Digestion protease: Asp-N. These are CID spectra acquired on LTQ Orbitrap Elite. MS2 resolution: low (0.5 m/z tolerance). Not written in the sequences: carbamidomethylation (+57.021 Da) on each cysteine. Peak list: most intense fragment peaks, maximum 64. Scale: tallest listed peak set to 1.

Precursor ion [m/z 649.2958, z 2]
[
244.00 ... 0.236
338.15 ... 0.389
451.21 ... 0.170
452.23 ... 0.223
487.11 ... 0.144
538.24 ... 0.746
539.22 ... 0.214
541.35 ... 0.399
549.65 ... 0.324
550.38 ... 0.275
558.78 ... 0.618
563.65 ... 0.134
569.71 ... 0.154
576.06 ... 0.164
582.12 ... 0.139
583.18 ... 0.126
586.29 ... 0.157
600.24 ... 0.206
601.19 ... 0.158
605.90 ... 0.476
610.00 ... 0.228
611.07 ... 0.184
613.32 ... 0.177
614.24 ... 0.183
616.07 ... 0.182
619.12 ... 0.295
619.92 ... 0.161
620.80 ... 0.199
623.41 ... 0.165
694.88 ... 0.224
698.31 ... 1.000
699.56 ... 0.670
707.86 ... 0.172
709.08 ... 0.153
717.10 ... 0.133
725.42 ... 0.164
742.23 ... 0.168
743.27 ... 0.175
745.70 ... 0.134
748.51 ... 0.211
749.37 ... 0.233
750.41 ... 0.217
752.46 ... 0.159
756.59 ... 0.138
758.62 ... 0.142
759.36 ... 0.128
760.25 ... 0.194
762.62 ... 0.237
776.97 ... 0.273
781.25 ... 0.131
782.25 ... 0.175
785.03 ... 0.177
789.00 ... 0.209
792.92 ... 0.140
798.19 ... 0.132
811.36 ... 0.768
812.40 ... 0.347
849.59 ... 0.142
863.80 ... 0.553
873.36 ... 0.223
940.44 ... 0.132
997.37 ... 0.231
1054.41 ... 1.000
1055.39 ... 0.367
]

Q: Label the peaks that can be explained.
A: y2 +RY at 338.15; y3 +L at 451.21; y4 +S at 538.24; y5 +C at 698.31; y6 +L at 811.36; y7 +E at 940.44; y8 +G at 997.37; y9 +G at 1054.41; b2 +DQ at 244.00; b5 +GGE at 487.11; b6 +L at 600.24; b7 +C at 760.25; b10^2 +SLR at 558.78; b6-H2O at 582.12; b7-H2O at 742.23; y4 13C at 539.22; y6 13C at 812.40; y9 13C at 1055.39

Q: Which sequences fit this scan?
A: DQGGELCSLRY
Certainty: 99%

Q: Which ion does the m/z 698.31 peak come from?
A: The peak at m/z 698.31 is assigned to y5, which represents the last 5 residues (CSLRY), charge 1+.

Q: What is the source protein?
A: Histidine--tRNA ligase, mitochondrial (hts1, O43011), residues 151 to 161.